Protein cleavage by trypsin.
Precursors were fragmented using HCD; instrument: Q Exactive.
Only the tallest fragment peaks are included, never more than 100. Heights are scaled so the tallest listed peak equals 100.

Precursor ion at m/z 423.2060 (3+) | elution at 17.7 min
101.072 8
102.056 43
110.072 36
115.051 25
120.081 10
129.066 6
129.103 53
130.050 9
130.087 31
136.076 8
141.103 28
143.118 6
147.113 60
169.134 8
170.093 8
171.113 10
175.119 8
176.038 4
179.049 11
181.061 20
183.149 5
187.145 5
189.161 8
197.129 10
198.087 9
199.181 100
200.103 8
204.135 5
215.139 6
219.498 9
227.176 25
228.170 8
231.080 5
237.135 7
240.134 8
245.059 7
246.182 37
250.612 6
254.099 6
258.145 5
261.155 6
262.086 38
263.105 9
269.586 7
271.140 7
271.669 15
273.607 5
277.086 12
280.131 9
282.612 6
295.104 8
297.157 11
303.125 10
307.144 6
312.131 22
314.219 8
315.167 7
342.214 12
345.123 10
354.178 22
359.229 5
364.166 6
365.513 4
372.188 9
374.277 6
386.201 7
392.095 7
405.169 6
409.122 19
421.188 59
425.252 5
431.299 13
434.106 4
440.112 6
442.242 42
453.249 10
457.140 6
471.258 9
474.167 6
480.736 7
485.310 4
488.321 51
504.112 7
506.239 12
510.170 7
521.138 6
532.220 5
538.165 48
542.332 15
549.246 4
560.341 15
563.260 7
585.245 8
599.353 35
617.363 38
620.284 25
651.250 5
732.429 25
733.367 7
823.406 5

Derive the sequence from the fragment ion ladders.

With m/z 423.2060 and charge 3+, the precursor has a neutral mass of 1266.596 Da.

Series: y; read from: C-terminus; start: water plus a proton (19.018):
y1 147.113: +128.095 = K
y2 246.182: +99.069 = V
y ion 488.321: +242.139 = maybe E + L/I, or K + N; order not shown
y ion 617.363: +129.042 = E
Delta (MH+ - last y): 650.24 = an unread stretch

Beginning at a proton (1.007), read the b ions from the N-terminus:
b2 262.086: +261.079 = maybe C(+57.02) + T, or M(+15.99) + N; order not shown
b3 409.122: +147.036 = M(+15.99)
b4 538.165: +129.043 = E
b5 651.250: +113.085 = L/I

These singly charged ions give only part of the sequence: [261.079 Da]M[Oxidation]ELE[242.139 Da]VK. Each L may be isoleucine.

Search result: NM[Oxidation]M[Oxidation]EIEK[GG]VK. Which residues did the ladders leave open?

NM[Oxidation] weighs 261.078, for the gap of 261.079.
K[GG] weighs 242.138, for the gap of 242.139.
Calculated mass 1266.595 Da; observed 1266.596 Da.

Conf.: secure, 99%
Peak annotations: {"147.113": "y1", "129.103": "y1-H2O", "488.321": "y3", "538.165": "b4", "102.056": "imm(E)", "262.086": "b2", "617.363": "y4", "246.182": "y2", "599.353": "y4-H2O", "130.087": "y1-NH3", "409.122": "b3", "345.123": "b3-CH4SO", "453.249": "int EK[GG]V-H2O", "198.087": "b2-CH4SO", "471.258": "int EK[GG]V", "228.170": "y2-H2O", "245.059": "b2-NH3", "392.095": "b3-NH3", "510.170": "a4", "521.138": "b4-NH3", "474.167": "b4-CH4SO", "651.250": "b5"}